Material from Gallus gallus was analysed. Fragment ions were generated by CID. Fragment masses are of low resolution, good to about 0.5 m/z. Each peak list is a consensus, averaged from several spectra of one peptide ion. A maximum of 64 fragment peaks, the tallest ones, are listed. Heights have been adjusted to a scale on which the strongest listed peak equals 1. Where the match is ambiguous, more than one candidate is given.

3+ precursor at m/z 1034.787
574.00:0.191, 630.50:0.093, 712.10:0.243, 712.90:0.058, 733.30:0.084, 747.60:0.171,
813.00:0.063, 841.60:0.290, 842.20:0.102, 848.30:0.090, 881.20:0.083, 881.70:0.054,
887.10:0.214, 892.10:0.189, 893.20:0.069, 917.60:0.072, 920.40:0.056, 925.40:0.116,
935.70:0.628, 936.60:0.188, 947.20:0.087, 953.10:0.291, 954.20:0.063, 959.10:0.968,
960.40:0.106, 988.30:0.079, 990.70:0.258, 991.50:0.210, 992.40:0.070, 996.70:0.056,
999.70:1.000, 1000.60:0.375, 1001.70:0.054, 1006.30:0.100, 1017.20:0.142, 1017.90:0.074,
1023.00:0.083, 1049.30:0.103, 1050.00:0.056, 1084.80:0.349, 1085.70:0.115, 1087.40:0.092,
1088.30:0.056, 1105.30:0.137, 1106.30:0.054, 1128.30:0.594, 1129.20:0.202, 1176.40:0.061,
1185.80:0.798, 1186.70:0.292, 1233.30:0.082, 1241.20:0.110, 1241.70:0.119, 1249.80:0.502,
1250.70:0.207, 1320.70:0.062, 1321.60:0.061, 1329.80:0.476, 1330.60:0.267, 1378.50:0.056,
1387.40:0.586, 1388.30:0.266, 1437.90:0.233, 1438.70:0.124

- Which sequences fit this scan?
  DLTDC[Carbamidomethyl]QDSAVQSTGMAYIRPC[Carbamidomethyl]PTC[Carbamidomethyl]PMK
P(correct): 99%

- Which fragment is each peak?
  574.00 = y9++ | 630.50 = y10++ | 712.10 = y11++ | 733.30 = y6 or b6 | 747.60 = y12++ | 813.00 = y13++ | 841.60 = y14++ | 848.30 = b7 | 887.10 = y23+++ | 892.10 = y15++ | 925.40 = y24+++ | 935.70 = y16++ | 959.10 = y25+++ | 988.30 = b9-H2O | 996.70 = y26+++ | 999.70 = y17++ | 1006.30 = b9 | 1049.30 = y18++ | 1084.80 = y19++ | 1087.40 = b10-H2O | 1088.30 = b10-H2O M+1 | 1105.30 = b10 or b20++ | 1128.30 = y20++ | 1185.80 = y21++ or b21++ | 1249.80 = y22++ | 1329.80 = y23++ | 1387.40 = y24++ | 1437.90 = y25++

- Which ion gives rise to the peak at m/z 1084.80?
  For m/z 1084.80, the assignment is y19++: the last 19 residues (AVQSTGMAYIRPCPTCPMK), charge 2+.

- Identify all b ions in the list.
  b7 and b9.

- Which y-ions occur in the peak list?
  y9, y10, y11, y12, y13, y14, y15, y16, y17, y18, y19, y20, y22, y23, y24, y25 and y26.

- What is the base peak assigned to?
  m/z 999.70: y17++, the last 17 residues (QSTGMAYIRPCPTCPMK), charge 2+.